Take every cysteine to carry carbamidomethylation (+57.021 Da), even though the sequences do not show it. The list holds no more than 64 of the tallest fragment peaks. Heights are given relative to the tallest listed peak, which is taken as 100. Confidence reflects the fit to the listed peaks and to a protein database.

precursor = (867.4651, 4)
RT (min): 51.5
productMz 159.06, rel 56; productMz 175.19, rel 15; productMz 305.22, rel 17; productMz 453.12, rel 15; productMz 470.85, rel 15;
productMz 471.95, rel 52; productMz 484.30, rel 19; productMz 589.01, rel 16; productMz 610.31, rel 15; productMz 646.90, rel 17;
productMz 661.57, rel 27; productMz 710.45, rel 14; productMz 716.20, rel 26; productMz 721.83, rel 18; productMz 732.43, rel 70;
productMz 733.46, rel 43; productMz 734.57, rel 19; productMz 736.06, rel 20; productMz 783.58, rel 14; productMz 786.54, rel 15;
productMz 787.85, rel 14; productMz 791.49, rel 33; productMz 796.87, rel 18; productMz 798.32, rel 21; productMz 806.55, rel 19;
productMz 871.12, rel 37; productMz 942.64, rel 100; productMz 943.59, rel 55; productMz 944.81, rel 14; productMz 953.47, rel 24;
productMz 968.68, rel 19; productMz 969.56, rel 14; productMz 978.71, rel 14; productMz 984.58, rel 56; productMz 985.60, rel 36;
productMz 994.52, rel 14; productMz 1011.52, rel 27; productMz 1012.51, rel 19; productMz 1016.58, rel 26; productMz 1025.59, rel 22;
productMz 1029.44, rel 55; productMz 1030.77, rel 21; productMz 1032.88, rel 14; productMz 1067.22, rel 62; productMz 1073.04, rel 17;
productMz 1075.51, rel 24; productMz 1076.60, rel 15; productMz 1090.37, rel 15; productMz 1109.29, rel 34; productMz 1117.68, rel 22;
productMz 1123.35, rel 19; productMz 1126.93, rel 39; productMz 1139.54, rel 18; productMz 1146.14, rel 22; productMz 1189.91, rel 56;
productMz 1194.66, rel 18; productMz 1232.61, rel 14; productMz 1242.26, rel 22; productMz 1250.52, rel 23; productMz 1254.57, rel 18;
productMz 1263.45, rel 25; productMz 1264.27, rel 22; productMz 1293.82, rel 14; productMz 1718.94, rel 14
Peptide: HKVETEFLPLYTNHGIGLTTWSPLASGVLTGK 0.90
Molecular formula: C160H248N40O46; Theoretical neutral mass: 3465.8296 Da; Matched intensity: 49%; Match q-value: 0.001; Protein's organism: Arabidopsis thaliana; Precursor neutral mass: 3465.831 Da; Residues the ladder does not order: H1-L8, P9-L10, Y11-L18, P23-L24, S26-L29, T30-K32
Peak annotations:
y10 942.64
y8 732.43
b19-H2O^2+ 1067.22
b8 984.58
W immonium 159.06
y11 1029.44
y10 isotope 943.59
y10^2+ 471.95
y8 isotope 733.46
b20^2+ 1126.93
b8 isotope 985.60
y11-H2O or b28-H2O^3+ 1011.52
y7 661.57
b18-H2O^2+ 1016.58
b22^2+ 1263.45
b20-H2O^2+ 1117.68
y24^2+ 1242.26
b18^2+ 1025.59
b10 1194.66
y3 305.22

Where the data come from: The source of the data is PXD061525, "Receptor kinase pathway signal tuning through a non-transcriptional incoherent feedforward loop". Sample source (organism): Arabidopsis thaliana. Recorded for this sample: treatment: CLE45 peptide; material: roots; dose: 20 nM; time: 3 h treatment; extract: anti-GFP immunoprecipitate, gel lane 15-250 kDa. Digest: trypsin. Spectra were acquired on Orbitrap Fusion. Fragments were measured at unit resolution, so match them within 0.5 m/z.